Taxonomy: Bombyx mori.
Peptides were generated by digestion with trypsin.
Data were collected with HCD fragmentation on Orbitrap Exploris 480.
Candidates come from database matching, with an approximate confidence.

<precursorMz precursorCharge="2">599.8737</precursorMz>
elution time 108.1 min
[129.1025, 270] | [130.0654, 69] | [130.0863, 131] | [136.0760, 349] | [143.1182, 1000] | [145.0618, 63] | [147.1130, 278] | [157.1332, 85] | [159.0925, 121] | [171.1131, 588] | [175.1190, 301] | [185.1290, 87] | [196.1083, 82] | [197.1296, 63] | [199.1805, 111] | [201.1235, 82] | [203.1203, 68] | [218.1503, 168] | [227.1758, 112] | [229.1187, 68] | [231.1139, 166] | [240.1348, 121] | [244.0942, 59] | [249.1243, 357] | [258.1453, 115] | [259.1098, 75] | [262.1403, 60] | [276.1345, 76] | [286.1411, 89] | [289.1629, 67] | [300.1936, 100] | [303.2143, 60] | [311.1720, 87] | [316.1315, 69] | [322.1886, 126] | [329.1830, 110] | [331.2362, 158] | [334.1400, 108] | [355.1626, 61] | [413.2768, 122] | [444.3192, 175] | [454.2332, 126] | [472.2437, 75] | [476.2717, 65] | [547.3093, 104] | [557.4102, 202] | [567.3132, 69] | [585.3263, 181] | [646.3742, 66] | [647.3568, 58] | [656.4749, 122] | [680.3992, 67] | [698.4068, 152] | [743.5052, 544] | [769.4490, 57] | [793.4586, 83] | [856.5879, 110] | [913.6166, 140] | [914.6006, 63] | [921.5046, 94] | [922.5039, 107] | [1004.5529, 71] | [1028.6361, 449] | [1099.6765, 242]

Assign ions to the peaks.
147.1130: y(1), 218.1503: y(2), 331.2362: y(3), 444.3192: y(4), 557.4102: y(5), 656.4749: y(6), 743.5052: y(7), 856.5879: y(8), 913.6166: y(9), 1028.6361: y(10), 1099.6765: y(11), 171.1131: b(2), 286.1411: b(3), 129.1025: y(1)-H2O, 130.0863: y(1)-NH3, 201.1235: y(2)-NH3, 143.1182: a(2), 258.1453: a(3), 157.1332: internal LA-CO, 185.1290: internal LA, 199.1805: internal LL-CO, 227.1758: internal LL, 244.0942: internal AN(deam)G, 300.1936: internal LSV, 413.2768: internal LSVL

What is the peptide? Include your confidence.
{"VAN(deam)GLSVLLLAK": "99%"}

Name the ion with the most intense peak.
That peak, m/z 143.1182, is a(2): the first 2 residues (VA), charge 1+, minus CO.